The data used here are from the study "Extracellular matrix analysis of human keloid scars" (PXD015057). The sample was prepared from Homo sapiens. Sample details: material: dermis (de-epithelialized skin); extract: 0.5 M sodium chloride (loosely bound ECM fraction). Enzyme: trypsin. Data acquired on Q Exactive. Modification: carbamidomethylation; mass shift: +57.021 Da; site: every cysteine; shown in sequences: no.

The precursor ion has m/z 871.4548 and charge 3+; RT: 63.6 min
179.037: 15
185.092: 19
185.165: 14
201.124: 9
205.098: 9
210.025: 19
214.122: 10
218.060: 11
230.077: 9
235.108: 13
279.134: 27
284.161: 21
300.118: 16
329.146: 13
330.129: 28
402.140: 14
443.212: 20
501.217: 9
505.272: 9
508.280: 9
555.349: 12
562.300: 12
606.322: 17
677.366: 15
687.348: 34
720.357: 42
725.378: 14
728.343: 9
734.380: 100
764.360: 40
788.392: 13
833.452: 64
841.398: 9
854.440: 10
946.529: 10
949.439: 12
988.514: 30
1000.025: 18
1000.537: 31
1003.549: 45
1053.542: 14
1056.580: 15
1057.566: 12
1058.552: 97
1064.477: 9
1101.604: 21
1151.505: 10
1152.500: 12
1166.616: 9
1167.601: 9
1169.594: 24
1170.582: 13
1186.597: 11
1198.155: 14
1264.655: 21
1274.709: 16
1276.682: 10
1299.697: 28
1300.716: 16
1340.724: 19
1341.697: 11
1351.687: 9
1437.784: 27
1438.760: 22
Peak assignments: 505.272: y(4)+, 606.322: y(5)+, 677.366: y(6)+, 734.380: y(7)+, 833.452: y(8)+, 946.529: y(9)+, 1003.549: y(10)+, 1274.709: y(13)+, 1437.784: y(14)+, 1000.025: y(19)++, 1056.580: y(20)++, 1198.155: y(23)++, 218.060: b(2)+, 402.140: b(4)+, 501.217: b(5)+, 284.161: internal P(ox)AV, 562.300: internal PIDHV
Rank 1: GCP(ox)AVLPIDHVYGTLGIVGATTTQR (prob. 75%)